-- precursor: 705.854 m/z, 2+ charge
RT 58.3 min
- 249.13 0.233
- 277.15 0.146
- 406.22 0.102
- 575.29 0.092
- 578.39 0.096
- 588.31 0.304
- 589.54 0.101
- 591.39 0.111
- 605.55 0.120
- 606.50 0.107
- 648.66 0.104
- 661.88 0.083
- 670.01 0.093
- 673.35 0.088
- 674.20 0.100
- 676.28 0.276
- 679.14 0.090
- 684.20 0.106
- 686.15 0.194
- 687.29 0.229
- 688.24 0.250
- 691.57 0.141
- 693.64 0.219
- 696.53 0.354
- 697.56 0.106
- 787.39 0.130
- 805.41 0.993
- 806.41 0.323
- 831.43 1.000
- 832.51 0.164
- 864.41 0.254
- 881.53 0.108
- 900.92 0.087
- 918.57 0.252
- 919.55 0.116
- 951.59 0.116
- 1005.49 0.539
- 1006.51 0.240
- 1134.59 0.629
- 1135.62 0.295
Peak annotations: y5+ at 575.29 | y6+ +T at 676.28 | y7+ +E at 805.41 | y8+ +I at 918.57 | y9+ +S at 1005.49 | y10+ +E at 1134.59 | b2+ +YL at 277.15 | b3+ +E at 406.22 | b8+ at 951.59 | y7-H2O+ at 787.39 | b5-H2O+ at 588.31 | a2+ at 249.13 | a5+ at 578.39 | p-H2O++ at 696.53 | y7+ isotope at 806.41 | y8+ isotope at 919.55 | y9+ isotope at 1006.51 | y10+ isotope at 1135.62
Possible identities:
* YLESIETDLEAK | 0.99
Mods: none | Theoretical neutral mass: 1409.6926 Da | Share of listed intensity explained: 58% | Measured neutral mass: 1409.693 Da

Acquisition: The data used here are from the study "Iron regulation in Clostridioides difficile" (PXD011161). The sample was obtained from Clostridioides difficile 050-P50-2011. Cells lysed by sonication in urea/thiourea/CHAPS buffer, acetone precipitation, SDS-PAGE with lanes cut into 10 slices, in-gel trypsin digestion; nanoLC (self-packed C18, 80 min acetic acid/acetonitrile gradient) on an Orbitrap Elite. Peptides were produced with trypsin as the protease. Tandem mass spectra were obtained on LTQ Orbitrap Elite by means of CID fragmentation. The fragment scans are low resolution (about ±0.5 m/z).